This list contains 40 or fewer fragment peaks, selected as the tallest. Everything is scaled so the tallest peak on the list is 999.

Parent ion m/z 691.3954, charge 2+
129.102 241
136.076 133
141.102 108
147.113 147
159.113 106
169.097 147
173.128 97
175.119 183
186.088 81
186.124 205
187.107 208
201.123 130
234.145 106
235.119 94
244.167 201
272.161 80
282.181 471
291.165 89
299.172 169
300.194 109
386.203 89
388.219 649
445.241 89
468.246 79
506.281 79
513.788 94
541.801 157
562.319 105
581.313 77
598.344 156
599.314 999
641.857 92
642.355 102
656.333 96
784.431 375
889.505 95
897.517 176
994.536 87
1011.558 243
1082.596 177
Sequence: VSLANLK(+57.02)PNPGSK
Posterior probability: 0.75
Neutral mass: 1380.776 Da
Interpreted peaks: y1-H2O = 129.102, y1 = 147.113, a2 = 159.113, b2-H2O = 169.097, SL-CO internal = 173.128, AN internal = 186.088, b2 = 187.107, SL internal = 201.123, y2 = 234.145, SLA internal = 272.161, b3-H2O = 282.181, y3 = 291.165, LAN internal = 299.172, b3 = 300.194, SLAN internal = 386.203, y4 = 388.219, b5-NH3 = 468.246, y9^2+ = 506.281, y10^2+ = 541.801, y6 = 599.314, y12^2+ = 641.857, y12^2+ M+1 = 642.355, y7 = 784.431, y8 = 897.517, y9-NH3 = 994.536, y9 = 1011.558, y10 = 1082.596

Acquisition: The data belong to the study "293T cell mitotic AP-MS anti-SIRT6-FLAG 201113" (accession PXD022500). The sample was obtained from Homo sapiens. Sample conditions: strain: HEK293T; material: cells; treatment: paclitaxel (mitotic arrest); time: mitosis; medium: DMEM with 10% fetal bovine serum; extract: anti-FLAG immunoprecipitation, in-gel digest. The enzyme used for digestion was trypsin. Run on Q Exactive HF, fragmented with HCD.